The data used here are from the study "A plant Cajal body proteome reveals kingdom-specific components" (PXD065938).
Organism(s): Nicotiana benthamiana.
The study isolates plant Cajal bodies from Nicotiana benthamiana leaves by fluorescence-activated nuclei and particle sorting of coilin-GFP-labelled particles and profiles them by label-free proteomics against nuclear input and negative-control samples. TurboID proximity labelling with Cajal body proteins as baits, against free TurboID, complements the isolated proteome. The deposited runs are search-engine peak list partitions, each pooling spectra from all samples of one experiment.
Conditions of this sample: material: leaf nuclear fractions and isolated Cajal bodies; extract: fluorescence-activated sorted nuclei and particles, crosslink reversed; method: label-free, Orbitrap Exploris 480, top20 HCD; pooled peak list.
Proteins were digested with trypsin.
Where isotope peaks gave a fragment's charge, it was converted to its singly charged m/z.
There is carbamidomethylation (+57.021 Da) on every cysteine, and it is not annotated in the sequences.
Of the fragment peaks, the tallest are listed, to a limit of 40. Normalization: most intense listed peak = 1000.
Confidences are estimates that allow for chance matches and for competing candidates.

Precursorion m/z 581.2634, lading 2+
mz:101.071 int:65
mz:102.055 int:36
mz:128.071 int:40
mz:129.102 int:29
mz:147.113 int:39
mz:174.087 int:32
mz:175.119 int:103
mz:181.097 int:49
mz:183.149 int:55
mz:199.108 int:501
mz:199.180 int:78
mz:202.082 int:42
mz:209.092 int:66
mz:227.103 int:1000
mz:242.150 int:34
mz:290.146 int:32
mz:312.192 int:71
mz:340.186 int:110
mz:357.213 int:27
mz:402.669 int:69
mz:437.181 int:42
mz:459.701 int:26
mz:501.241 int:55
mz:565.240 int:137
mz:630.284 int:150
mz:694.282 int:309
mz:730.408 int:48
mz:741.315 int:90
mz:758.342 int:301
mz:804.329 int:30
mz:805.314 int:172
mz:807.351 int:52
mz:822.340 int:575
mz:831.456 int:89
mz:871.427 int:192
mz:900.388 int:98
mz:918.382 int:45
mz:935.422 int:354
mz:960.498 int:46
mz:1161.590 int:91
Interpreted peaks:
175.12  y1 +R
290.15  y2 +D
437.18  y3 +M(ox)
565.24  y4 +Q
694.28  y5 +E
822.34  y6 +Q
935.42  y7 +I
227.10  b2 +(+26)-EA
340.19  b3 +I
501.24  y4-CH4SO
630.28  y5-CH4SO
758.34  y6-CH4SO
804.33  y6-H2O
805.31  y6-NH3
402.67  y6-H2O^2+
871.43  y7-CH4SO
459.70  y7-NH3^2+
209.09  b2-H2O
128.07  a1
199.11  a2
312.19  a3
242.15  IQ internal
101.07  imm Q
102.06  imm E
Proposed peptide: (+26)-EAIQEQM(ox)DR
Reliability: very likely, 85%
Other candidates: another sequence or form (long shot, 15%)
Matched intensity: 83%
Bonds covered: 7 of 8
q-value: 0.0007
Observed mass: 1160.512 Da